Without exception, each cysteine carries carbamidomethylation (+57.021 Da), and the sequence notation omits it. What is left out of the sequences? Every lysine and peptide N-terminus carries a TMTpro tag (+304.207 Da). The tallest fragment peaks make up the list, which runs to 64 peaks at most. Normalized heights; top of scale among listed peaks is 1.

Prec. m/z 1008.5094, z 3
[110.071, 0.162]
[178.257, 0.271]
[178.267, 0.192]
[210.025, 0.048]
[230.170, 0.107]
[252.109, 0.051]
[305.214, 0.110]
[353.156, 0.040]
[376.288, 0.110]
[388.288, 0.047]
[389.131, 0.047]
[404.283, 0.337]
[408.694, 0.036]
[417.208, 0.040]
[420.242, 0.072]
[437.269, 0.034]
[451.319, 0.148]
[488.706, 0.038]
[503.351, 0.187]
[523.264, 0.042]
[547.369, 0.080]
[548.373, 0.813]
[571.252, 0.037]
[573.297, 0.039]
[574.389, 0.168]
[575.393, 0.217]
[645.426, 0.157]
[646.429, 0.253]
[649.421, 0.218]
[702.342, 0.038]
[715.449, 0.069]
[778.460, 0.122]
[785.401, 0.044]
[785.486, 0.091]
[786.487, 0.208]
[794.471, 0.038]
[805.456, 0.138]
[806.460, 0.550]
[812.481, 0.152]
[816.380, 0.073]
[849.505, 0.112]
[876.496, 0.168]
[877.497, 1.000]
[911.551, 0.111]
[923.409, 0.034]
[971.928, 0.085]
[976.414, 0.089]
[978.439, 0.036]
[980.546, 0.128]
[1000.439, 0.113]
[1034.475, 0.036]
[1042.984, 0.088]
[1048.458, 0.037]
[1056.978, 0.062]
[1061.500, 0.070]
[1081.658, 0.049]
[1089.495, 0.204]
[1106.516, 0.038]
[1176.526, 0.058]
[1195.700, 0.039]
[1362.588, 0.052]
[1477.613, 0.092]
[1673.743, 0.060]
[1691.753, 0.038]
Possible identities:
* DH(+15.99)ENCISGEDITHNGIVYTPK: high
Mods: oxidation on H2
Elemental formula: C117[13C]14H205N31[15N]4O44S
Monoisotopic mass: 3022.4951 Da
Mass error: +3.7 ppm
Share of listed intensity explained: 38%
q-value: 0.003
From protein: Pregnancy zone protein (Pzp, Q61838)
Position in protein: 638-658
Observed mass: 3022.506 Da
Stretches of unproven order: G8-E9, I11-T12
Fragment ions: 548.373 y2, 649.421 y3, 1089.495 b6, 110.071 Imm-H, 812.481 y4, 451.319 y1, 1000.439 b15(2+), 911.551 y5, 305.214 tag ion, 1477.613 b10, 976.414 b5, 971.928 b14(2+), 816.380 b4, 420.242 b1, 1061.500 a6, 1056.978 b16(2+), 1673.743 b12-18, 1176.526 b7, 1362.588 b9, 1081.658 y7, 389.131 internal SGED, 353.156 internal THN, 573.297 b2, 1195.700 y8, 1691.753 b12, 1106.516 b17(2+), 794.471 y4-18, 488.706 b5(2+), 702.342 b3, 1048.458 b16-17(2+), 408.694 b4(2+)

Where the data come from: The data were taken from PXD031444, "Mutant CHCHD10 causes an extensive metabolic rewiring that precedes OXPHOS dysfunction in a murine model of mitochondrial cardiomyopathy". Sample species: Mus musculus. The sample: material: heart. The sample was digested using trypsin. Instrument and fragmentation method: Orbitrap Fusion Lumos, HCD.